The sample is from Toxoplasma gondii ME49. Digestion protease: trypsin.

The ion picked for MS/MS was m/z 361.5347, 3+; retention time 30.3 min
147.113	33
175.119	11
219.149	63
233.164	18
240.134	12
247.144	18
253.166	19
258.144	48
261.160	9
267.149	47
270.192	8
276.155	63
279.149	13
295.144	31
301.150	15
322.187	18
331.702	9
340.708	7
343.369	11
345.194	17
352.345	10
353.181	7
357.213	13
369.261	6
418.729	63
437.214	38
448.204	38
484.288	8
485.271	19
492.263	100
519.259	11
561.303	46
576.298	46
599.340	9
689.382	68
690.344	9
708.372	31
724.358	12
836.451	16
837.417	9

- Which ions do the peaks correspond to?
  147.11  y1
276.16  y2
448.20  y4
576.30  y5
689.38  y6
345.19  y6 2+
836.45  y7
418.73  y7 2+
492.26  y8 2+
247.14  b2
258.14  y2-H2O
219.15  a2
233.16  int FL-CO
261.16  int FL
267.15  int FF-CO
295.14  int FF
301.15  int KGD

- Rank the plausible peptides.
  VFFLKGDEK
Match confidence: 99%

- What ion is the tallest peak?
  Ion: y8 2+. m/z: 492.263. Corresponds to the last 8 residues (FFLKGDEK), charge 2+.

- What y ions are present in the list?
  y1, y2, y4, y5, y6, y7 and y8.

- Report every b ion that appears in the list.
  b2.